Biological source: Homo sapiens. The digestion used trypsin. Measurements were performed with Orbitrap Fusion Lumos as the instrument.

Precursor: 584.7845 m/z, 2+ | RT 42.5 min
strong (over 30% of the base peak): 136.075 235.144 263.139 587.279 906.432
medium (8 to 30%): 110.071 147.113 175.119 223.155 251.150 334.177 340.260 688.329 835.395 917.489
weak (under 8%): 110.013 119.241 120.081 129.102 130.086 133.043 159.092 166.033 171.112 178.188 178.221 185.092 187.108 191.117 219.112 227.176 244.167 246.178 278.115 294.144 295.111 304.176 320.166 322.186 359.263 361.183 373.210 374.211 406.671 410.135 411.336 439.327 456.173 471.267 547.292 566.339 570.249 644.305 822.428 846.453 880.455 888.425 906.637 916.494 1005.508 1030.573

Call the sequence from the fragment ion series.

The precursor at m/z 584.7845, charge 2+, has a neutral mass of 1167.554 Da.

y series from the C-terminal end, starting value H2O + H+ (19.018):
y1 175.119: +156.101 = R
y? 361.183: +186.064 = tentatively W, or A + D, or E + G, order unknown
y? 587.279: +226.096 = tentatively E + P, order unknown
y? 688.329: +101.050 = T
y? 835.395: +147.066 = F
y? 906.432: +71.037 = A
y? 1005.508: +99.076 = V
How far from the last y ion to MH+? 163.05 = Y

The b ions, taken from the N-terminus, build up from a proton (1.007):
b2 263.139: +262.132 = tentatively V + Y, order unknown
b3 334.177: +71.038 = A

Partial sequence: YVAFT[226.096][186.064]R.

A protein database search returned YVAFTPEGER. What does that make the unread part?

226.096 = PE (calculated 226.095)
186.064 = GE (calculated 186.064)
Total: 1167.556 Da calculated, 1167.554 Da from the precursor.

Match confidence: 99%
Identified fragments:
* 906.432 = y8+
* 235.144 = a2+
* 136.075 = Imm-Y
* 263.139 = b2+
* 587.279 = y5+
* 835.395 = y7+
* 688.329 = y6+
* 334.177 = b3+
* 175.119 = y1+
* 120.081 = Imm-F
* 1005.508 = y9+
* 361.183 = y3+
* 219.112 = internal AF
* 888.425 = y8-H2O+
* 294.144 = y5++
* 570.249 = y5-NH3+
* 191.117 = internal AF-CO
* 171.112 = internal VA